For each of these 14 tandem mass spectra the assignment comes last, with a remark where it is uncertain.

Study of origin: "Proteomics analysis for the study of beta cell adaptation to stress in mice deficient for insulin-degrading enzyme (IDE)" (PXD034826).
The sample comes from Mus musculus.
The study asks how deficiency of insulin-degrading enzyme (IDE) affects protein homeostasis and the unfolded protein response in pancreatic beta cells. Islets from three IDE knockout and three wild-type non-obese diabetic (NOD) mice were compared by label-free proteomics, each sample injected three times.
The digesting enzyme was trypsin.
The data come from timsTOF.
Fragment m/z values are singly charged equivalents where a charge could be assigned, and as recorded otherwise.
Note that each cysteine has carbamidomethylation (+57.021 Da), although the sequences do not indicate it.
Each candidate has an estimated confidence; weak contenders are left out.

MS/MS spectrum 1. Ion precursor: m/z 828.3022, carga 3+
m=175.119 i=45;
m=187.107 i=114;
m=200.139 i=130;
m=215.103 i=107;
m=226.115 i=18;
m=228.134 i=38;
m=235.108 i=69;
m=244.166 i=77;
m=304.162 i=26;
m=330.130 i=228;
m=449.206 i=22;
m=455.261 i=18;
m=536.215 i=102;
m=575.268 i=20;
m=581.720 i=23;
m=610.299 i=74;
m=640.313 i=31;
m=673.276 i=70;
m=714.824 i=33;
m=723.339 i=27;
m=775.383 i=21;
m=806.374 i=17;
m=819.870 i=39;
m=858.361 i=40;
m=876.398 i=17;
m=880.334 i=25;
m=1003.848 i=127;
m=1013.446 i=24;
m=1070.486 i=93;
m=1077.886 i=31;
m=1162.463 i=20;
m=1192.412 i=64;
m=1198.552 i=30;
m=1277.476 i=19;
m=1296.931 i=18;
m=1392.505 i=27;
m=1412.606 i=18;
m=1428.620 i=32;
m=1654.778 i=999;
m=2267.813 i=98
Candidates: {"VDDFSCTEHDDCGSGQHNCDK": 0.99}
Calculated mass: 2481.8856 Da; Order not fixed by the main ion series: S5-C6, T7-H9, C12-S14, G15-Q16, N18-K21
Labelled peaks:
a(2): 187.107
b(2): 215.103
b(3): 330.130
y(4): 536.215
y(10)^2: 581.720
y(5): 673.276
y(7): 858.361
y(15)^2: 880.334
y(17)^2: 1003.848
y(20)^2: 1192.412
y(11): 1277.476
y(12): 1392.505

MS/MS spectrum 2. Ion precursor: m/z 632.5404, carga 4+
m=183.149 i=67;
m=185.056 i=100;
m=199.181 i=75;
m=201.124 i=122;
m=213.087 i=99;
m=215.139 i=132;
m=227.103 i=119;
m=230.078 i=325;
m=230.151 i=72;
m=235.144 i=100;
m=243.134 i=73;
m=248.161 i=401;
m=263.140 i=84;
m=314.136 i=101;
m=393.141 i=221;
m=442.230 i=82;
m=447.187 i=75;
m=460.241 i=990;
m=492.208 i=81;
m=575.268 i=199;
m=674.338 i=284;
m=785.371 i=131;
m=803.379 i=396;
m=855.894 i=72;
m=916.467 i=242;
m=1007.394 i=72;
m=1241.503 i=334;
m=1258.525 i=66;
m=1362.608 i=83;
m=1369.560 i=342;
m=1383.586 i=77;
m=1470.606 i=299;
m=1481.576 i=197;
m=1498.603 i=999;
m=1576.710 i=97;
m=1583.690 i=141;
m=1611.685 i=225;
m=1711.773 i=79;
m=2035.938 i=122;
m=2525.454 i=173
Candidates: {"ENTFPSSSSCSSSPGVKSPDVSQR": 0.45}
Labelled peaks:
b(4): 492.208
y(8): 916.467
b(16): 1611.685
y(20): 2035.938

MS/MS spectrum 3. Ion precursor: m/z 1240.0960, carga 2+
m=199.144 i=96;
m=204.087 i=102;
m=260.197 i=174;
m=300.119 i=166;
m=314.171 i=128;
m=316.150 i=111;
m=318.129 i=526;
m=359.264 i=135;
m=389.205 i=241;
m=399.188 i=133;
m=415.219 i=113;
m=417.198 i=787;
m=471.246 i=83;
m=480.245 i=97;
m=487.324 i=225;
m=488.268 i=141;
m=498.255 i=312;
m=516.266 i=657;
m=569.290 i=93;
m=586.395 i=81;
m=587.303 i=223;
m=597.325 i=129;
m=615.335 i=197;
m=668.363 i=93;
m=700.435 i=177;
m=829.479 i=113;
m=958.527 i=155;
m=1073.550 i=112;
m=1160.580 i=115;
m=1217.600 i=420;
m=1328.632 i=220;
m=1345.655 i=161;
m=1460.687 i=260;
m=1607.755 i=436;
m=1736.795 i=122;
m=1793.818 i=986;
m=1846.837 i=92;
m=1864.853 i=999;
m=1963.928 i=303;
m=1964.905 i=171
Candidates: {"TTDVVVAGEFDQGSDEENVQVLK": 0.99}
Calculated mass: 2478.1762 Da; Order not fixed by the main ion series: T1-D3, L22-K23
Labelled peaks:
internal VV: 199.144
y(2): 260.197
b(3)-H2O: 300.119
internal DVV: 314.171
internal TDV: 316.150
b(3): 318.129
y(3): 359.264
a(4): 389.205
b(4)-H2O: 399.188
internal TDVV: 415.219
b(4): 417.198
y(4): 487.324
a(5): 488.268
b(5)-H2O: 498.255
b(5): 516.266
y(5): 586.395
b(6)-H2O: 597.325
b(6): 615.335
b(7)-H2O: 668.363
y(6): 700.435
y(7): 829.479
y(8): 958.527
y(9): 1073.550
y(10): 1160.580
y(11): 1217.600
y(12)-NH3: 1328.632
y(12): 1345.655
y(13): 1460.687
y(14): 1607.755
y(15): 1736.795
y(16): 1793.818
y(17)-H2O: 1846.837
y(17): 1864.853
y(18): 1963.928

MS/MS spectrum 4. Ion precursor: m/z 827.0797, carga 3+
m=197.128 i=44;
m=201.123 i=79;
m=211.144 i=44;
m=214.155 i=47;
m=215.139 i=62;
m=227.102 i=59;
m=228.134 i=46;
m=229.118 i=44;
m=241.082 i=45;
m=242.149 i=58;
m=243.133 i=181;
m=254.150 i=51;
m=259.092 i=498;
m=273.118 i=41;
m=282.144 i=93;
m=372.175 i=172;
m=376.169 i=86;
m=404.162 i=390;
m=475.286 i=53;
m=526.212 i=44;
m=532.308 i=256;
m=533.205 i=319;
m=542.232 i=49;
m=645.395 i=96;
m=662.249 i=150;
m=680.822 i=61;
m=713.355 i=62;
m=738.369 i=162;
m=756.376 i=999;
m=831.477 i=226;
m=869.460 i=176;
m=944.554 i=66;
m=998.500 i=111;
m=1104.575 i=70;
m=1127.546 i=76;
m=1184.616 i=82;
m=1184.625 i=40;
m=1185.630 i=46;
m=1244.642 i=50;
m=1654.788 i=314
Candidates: {"AAEGGLSSPEFSELCIWLGSQIK": 0.90}
Calculated mass: 2478.2101 Da; Order not fixed by the main ion series: A1-L14, S20-K23
Labelled peaks:
y(4): 475.286
y(5): 532.308
y(6): 645.395
y(7): 831.477
y(8): 944.554
y(9): 1104.575

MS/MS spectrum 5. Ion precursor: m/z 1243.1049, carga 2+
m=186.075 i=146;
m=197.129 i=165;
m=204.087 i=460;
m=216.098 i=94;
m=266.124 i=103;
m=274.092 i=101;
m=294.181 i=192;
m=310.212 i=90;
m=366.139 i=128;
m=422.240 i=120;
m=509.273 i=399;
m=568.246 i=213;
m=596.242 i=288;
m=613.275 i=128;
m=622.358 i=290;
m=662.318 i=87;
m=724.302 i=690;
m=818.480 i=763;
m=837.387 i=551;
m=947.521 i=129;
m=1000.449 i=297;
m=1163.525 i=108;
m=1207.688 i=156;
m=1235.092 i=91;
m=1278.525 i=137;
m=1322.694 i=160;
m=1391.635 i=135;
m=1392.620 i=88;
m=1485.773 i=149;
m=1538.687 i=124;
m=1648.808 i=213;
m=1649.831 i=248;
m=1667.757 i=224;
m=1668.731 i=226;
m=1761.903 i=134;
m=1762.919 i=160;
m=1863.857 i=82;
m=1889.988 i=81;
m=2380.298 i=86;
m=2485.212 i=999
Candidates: {"DNSAAHQIYYDLFEPVLSQFK": 0.99}
Calculated mass: 2484.1961 Da; Order not fixed by the main ion series: D1-H6, P15-V16, F20-K21
Labelled peaks:
internal PV: 197.129
internal SQ: 216.098
internal HQ: 266.124
y(2): 294.181
internal PVL: 310.212
y(3): 422.240
y(4): 509.273
a(6): 568.246
b(6): 596.242
y(5): 622.358
b(7): 724.302
y(7): 818.480
b(8): 837.387
y(8): 947.521
b(9): 1000.449
b(10): 1163.525
y(10): 1207.688
b(11): 1278.525
y(11): 1322.694
b(12): 1391.635
y(12): 1485.773
b(13): 1538.687
y(13): 1648.808
b(14): 1667.757
y(14): 1761.903
y(14) 13C: 1762.919
b(16): 1863.857
y(15): 1889.988
precursor: 2485.212

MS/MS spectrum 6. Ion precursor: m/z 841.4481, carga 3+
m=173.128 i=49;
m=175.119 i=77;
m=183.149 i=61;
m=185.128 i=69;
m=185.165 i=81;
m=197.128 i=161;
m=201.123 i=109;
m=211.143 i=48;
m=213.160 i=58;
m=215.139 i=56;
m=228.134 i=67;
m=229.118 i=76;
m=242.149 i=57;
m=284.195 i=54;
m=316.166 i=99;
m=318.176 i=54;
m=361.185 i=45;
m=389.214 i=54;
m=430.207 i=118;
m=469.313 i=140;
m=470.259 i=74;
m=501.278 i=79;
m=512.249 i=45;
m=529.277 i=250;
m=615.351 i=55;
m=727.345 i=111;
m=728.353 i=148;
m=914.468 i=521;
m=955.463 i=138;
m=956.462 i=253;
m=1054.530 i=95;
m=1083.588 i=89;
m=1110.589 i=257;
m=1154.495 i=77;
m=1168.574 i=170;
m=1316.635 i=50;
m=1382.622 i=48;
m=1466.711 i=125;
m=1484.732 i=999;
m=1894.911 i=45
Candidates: {"KTDPWSLLAAVETPVPSDLQAQR": 0.60}
Labelled peaks:
y(1): 175.119
y(5): 615.351
y(8): 914.468
b(10): 1083.588
y(10): 1110.589

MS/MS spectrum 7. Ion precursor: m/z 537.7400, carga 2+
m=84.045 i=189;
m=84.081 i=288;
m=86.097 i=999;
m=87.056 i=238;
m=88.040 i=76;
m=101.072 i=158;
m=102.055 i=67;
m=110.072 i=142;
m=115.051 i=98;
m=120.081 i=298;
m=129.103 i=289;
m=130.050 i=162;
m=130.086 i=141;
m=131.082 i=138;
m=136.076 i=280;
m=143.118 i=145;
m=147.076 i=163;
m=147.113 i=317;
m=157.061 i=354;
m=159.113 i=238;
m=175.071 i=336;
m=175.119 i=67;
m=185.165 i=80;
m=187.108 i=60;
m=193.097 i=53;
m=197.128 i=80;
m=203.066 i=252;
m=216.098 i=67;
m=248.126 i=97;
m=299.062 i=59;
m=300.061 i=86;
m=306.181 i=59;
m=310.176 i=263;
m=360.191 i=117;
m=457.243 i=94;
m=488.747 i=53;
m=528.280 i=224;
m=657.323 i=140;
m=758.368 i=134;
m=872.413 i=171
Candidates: {"SDNTEAFYK": 0.99}
Calculated mass: 1073.4666 Da; Order not fixed by the main ion series: S1-D2
Labelled peaks:
immonium E-H2O: 84.045
immonium K-NH3: 84.081
immonium N: 87.056
immonium D: 88.040
immonium E: 102.055
immonium F: 120.081
y(1)-H2O: 129.103
y(1)-NH3: 130.086
immonium Y: 136.076
y(1): 147.113
a(2): 175.071
b(2): 203.066
y(2): 310.176
y(3): 457.243
y(4): 528.280
y(5): 657.323
y(6): 758.368
y(7): 872.413

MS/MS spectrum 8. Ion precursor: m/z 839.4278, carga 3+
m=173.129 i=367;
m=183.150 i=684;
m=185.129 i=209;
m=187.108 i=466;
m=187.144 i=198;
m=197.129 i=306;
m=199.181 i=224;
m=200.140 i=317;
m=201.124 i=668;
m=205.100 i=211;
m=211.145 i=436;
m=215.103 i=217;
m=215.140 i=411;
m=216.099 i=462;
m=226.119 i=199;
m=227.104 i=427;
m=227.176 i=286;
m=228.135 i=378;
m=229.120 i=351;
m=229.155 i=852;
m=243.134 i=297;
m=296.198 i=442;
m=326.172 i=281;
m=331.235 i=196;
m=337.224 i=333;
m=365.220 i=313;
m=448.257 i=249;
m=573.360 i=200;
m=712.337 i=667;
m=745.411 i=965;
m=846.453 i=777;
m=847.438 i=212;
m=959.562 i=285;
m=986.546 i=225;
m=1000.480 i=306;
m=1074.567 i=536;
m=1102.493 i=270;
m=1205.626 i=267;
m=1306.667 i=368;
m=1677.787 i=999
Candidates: {"LSLVCDSAPGPITMDLTGDLEALK": 0.90}
Calculated mass: 2515.2550 Da; Order not fixed by the main ion series: L1-S2, L3-G10, P11-I12, D15-L16, G18-D19, L20-E21, A22-K24
Labelled peaks:
a(2): 173.129
b(2): 201.124
internal APG: 226.119
b(3)-H2O: 296.198
y(3): 331.235
internal PGPI: 365.220
y(5): 573.360
y(7): 745.411
y(8): 846.453
b(10): 1000.480
y(10): 1074.567
y(11): 1205.626
y(12): 1306.667

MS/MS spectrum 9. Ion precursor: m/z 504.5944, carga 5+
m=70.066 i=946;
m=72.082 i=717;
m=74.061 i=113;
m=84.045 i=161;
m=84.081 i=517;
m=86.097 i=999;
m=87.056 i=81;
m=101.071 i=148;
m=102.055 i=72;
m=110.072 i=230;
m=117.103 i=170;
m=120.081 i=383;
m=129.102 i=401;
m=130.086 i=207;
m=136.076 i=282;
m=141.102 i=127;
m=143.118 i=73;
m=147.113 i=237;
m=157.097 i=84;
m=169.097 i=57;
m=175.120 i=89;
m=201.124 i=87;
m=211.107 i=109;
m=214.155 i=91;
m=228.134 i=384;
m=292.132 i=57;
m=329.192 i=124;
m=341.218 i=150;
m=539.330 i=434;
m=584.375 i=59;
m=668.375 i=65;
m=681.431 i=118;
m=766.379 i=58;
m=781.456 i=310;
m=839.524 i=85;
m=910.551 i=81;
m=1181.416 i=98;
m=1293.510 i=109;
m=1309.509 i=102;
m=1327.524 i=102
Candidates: {"ENSSEICSNNGECVCGQCVCR": 0.60}
Labelled peaks:
immonium V: 72.082
immonium E-H2O: 84.045
immonium L/I: 86.097
immonium N: 87.056
immonium Q: 101.071
a(1): 102.055
y(1): 175.120
y(9)-NH3: 1181.416
y(10)-H2O: 1309.509
y(10): 1327.524

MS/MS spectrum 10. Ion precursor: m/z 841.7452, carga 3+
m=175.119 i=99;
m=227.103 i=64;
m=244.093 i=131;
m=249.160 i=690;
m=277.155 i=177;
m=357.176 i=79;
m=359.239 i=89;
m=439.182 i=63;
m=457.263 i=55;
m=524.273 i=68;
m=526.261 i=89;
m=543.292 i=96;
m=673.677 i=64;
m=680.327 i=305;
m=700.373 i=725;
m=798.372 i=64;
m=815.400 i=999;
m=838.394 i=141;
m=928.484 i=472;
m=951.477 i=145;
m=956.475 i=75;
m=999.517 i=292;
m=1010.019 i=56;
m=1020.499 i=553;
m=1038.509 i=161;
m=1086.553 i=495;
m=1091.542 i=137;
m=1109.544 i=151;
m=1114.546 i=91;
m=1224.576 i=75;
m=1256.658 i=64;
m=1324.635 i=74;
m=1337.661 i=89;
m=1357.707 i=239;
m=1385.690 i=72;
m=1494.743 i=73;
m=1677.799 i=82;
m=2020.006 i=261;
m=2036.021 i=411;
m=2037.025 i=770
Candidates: {"NLCHFRSVEKNSGAIAHPQDSR": 0.60}
Labelled peaks:
y(1): 175.119
y(10)^2: 526.261
b(18)^2: 1010.019
b(11): 1385.690
y(16)-H2O: 1677.799

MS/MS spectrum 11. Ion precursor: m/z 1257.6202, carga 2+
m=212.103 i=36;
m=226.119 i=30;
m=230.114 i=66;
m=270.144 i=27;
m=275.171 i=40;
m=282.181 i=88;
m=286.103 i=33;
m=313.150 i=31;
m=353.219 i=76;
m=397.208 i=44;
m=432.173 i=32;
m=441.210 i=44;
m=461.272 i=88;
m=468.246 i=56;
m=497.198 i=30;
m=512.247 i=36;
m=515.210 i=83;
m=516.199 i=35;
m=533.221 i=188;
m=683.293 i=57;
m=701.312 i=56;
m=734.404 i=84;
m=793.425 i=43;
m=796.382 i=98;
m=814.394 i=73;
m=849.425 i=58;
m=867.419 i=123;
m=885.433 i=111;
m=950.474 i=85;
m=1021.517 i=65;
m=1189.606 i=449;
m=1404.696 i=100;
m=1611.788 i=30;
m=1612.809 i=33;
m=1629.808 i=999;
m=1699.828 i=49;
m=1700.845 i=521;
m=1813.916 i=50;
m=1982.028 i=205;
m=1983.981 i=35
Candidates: {"DSTQTPAIAPQSQPAATDSSVSVQK": 0.99}
Calculated mass: 2513.2245 Da; Order not fixed by the main ion series: D1-Q4, P6-A7, P10-Q11, S12-Q13, P14-A15, S19-V21, S22-V23, Q24-K25
Labelled peaks:
internal TQ-H2O: 212.103
internal PQ: 226.119
internal TQ: 230.114
internal TPA: 270.144
y(2): 275.171
internal PAI: 282.181
b(3)-H2O: 286.103
internal PQS: 313.150
internal PAIA: 353.219
b(4): 432.173
internal PQSQ: 441.210
y(4): 461.272
b(5)-H2O: 515.210
b(5)-NH3: 516.199
b(5): 533.221
b(7)-H2O: 683.293
b(7): 701.312
y(7): 734.404
b(8)-H2O: 796.382
b(8): 814.394
y(8): 849.425
b(9)-H2O: 867.419
b(9): 885.433
y(9): 950.474
y(10): 1021.517
y(12): 1189.606
y(14): 1404.696
y(16)-H2O: 1611.788
y(16): 1629.808
y(17): 1700.845
y(18): 1813.916
y(20): 1982.028

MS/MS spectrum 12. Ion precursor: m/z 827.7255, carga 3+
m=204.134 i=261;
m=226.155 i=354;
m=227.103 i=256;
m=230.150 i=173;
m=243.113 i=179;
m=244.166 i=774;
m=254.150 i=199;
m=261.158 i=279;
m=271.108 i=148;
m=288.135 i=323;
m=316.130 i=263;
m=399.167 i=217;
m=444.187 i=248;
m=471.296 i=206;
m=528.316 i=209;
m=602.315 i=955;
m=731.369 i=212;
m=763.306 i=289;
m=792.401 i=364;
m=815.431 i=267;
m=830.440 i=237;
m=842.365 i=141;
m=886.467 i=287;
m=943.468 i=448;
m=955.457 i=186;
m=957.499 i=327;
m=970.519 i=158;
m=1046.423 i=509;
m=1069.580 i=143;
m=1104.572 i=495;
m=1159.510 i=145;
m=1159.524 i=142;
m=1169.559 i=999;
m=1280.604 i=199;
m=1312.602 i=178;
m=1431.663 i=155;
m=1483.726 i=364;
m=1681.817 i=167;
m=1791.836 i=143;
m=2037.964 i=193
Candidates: {"TLM[Oxidation]EM[Oxidation]NGKLFDDLTSSYKAER": 0.60}
Labelled peaks:
y(10): 1169.559
b(11): 1312.602
y(12): 1431.663

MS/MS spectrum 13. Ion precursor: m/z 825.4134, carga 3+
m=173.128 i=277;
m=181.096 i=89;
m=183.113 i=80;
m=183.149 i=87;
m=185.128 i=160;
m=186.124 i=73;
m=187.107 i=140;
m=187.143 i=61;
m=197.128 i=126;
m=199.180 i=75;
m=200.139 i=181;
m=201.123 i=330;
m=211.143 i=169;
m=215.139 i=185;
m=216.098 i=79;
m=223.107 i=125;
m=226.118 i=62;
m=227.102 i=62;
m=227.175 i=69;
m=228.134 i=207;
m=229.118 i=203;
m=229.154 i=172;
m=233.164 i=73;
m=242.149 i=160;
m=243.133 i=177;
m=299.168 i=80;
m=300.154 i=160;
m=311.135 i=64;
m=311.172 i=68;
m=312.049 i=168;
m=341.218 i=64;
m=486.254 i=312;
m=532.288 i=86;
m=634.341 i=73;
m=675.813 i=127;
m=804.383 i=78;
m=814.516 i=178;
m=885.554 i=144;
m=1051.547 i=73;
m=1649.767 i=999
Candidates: {"LANDADEELNSCSAVAWLILAAK": 0.60}
Labelled peaks:
b(2): 185.128
y(2)-H2O: 200.139
y(2)-NH3: 201.123
b(3): 299.168
y(7): 814.516
y(8): 885.554

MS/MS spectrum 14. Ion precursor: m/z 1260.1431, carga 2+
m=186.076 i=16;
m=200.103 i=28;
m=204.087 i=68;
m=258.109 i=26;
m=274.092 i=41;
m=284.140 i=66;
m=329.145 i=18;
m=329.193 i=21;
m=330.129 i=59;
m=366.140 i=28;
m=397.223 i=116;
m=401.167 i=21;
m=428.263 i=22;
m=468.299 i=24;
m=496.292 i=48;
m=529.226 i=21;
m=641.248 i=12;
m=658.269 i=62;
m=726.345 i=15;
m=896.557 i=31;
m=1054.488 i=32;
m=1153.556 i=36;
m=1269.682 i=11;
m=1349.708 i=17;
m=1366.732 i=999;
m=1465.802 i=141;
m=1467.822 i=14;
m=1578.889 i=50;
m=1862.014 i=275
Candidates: {"DDVAQEPWLVPGSNDLLLEVGPR": 0.99}
Calculated mass: 2518.2704 Da; Order not fixed by the main ion series: D1-V3, P7-W8, G12-D15, L16-E19, G21-R23
Labelled peaks:
internal AQ: 200.103
internal QE: 258.109
internal PW: 284.140
internal AQE: 329.145
y(3): 329.193
b(3): 330.129
internal PWL: 397.223
b(4): 401.167
y(4): 428.263
internal PWLV: 496.292
b(5): 529.226
b(6)-NH3: 641.248
b(6): 658.269
y(8): 896.557
b(9): 1054.488
b(10): 1153.556
y(12): 1269.682
y(13)-NH3: 1349.708
y(13): 1366.732
y(14): 1465.802
y(15): 1578.889
y(17): 1862.014